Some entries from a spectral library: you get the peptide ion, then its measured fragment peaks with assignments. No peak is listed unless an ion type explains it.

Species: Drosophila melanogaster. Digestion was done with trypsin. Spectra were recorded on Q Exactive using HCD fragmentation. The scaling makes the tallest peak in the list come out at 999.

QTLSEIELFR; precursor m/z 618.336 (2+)
101.071	227	a1
102.055	132	imm E
120.081	493	imm F
173.128	219	int(LS-CO)
175.119	487	y1
183.113	120	int(LS-H2O)
187.144	89	int(TL-CO)
189.087	124	int(SE-CO)
199.071	204	int(SE-H2O)
201.124	141	int(LS)
202.118	121	a2
212.103	450	b2-H2O
213.087	111	b2-NH3
215.139	109	int(TL)
217.082	308	int(SE)
230.113	214	b2
243.133	111	int(EI)
305.160	113	y2-NH3
322.187	167	y2
325.186	110	b3-H2O
330.165	79	int(LSE)
413.203	84	b4-NH3
435.272	299	y3
564.315	438	y4
609.330	426	prec-H2O(2+)
677.398	569	y5
788.431	78	y6-H2O
806.439	381	y6
875.464	75	y7-H2O
893.472	999	y7
1006.557	641	y8
1107.604	120	y9
Reliability: confident

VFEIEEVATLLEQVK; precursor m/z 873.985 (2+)
101.071	86	imm Q
102.055	112	imm E
120.081	920	imm F
129.102	99	y1-H2O
130.086	63	y1-NH3
147.113	164	y1
197.129	122	int(TL-H2O)
215.139	202	int(TL)
219.149	871	a2
225.123	52	int(EI-H2O)
243.134	216	int(EI)
246.181	90	y2
247.144	999	b2
249.123	73	int(FE-CO)
258.107	59	int(EQ)
259.091	109	int(EE)
277.118	330	int(FE)
340.151	68	int(EEV-H2O)
354.166	71	int(EIE-H2O)
356.229	104	y3-H2O
357.210	125	y3-NH3
358.160	119	int(EEV)
371.191	102	int(LEQ)
372.176	150	int(EIE)
374.238	167	y3
376.187	631	b3
390.201	101	int(FEI)
471.246	63	int(IEEV)
485.269	81	y4-H2O
503.282	280	y4
519.242	72	int(FEIE)
616.365	241	y5
618.312	66	b5
729.453	158	y6
747.353	55	b6
830.498	287	y7
901.535	365	y8
1000.612	169	y9
1129.648	207	y10
1258.688	238	y11
1371.775	114	y12
Reliability: probable

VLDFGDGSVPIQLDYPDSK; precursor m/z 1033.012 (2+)
120.081	281	imm F
129.102	119	y1-H2O
136.076	171	imm Y
147.113	78	y1
183.149	96	int(PI-CO)
185.165	333	a2
201.123	49	int(LD-CO)
211.144	65	int(PI)
213.087	52	int(PD)
213.159	225	b2
229.118	68	int(LD)
234.145	342	y2
235.107	171	int(DF-CO)
242.150	50	int(IQ)
263.102	120	int(DF)
300.120	68	int(PDS)
320.124	151	int(DFG)
328.186	461	b3
339.202	322	int(PIQ)
349.173	60	y3
357.176	73	int(QLD)
377.145	84	int(FGDG)
428.213	78	y4-H2O
435.149	95	int(DFGD)
446.224	757	y4
452.287	86	int(PIQL)
567.313	344	int(PIQLD)
591.278	79	y5-H2O
609.287	524	y5
724.313	234	y6
730.377	218	int(PIQLDY)
773.345	146	b8-H2O
791.355	72	b8
837.397	182	y7
872.415	62	b9-H2O
948.432	95	y8-NH3
965.456	134	y8
1157.579	46	y10-H2O
1158.576	54	y10-NH3
1175.593	999	y10
1274.665	101	y11
1418.719	86	y13
1590.769	61	y15
Reliability: confident

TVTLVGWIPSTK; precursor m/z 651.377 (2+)
129.102	231	y1-H2O
130.086	85	y1-NH3
147.113	165	y1
159.091	201	imm W
173.128	699	a2
183.113	136	b2-H2O
201.123	386	b2
248.162	67	y2
284.160	303	b3-H2O
302.171	236	b3
335.191	52	y3
343.175	53	int(VGW)
397.246	167	b4-H2O
414.234	86	y4-H2O
415.255	70	b4
432.245	999	y4
545.331	104	y5
788.429	302	y7
887.501	155	y8
1101.634	88	y10
Reliability: confident

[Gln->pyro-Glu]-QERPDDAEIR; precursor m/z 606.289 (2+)
101.071	294	imm Q
102.055	219	imm E
158.092	155	y1-NH3
175.119	814	y1
288.203	999	y2
397.180	220	b3
408.198	205	y7(2+)
488.282	422	y4
603.310	280	y5
609.264	340	b5
815.385	410	y7
896.376	210	a8
924.366	777	b8
Reliability: confident